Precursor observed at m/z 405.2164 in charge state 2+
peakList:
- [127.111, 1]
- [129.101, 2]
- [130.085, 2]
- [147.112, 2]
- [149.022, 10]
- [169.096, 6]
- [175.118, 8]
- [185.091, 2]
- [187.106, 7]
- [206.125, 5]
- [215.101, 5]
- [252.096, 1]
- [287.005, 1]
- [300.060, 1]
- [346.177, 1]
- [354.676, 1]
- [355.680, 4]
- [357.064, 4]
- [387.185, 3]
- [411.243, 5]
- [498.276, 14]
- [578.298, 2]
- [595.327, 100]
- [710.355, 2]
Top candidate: VDPSHVR - near certain, 99%
Mods: none
Calculated monoisotopic mass: 808.4192 Da
Error: -1.1 ppm
Matched intensity: 78%
Bond coverage: 5 of 6
Precursor neutral mass: 808.418 Da
Interpreted peaks: 175.12 y1+ +R, 411.24 y3+ +HV, 498.28 y4+ +S, 595.33 y5+ +P, 710.36 y6+ +D, 355.68 y6++, 215.10 b2+ +VD, 578.30 y5-NH3+, 187.11 a2+, 185.09 int. PS

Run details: The sample is from Arabidopsis thaliana. Experimental condition: strain: Col-0; extract: anti-YFP co-immunoprecipitate. Proteins were proteolysed with trypsin. Run on Q Exactive. These are deconvoluted peaks, so an ion of higher charge, the precursor included, can appear at its 1+ m/z.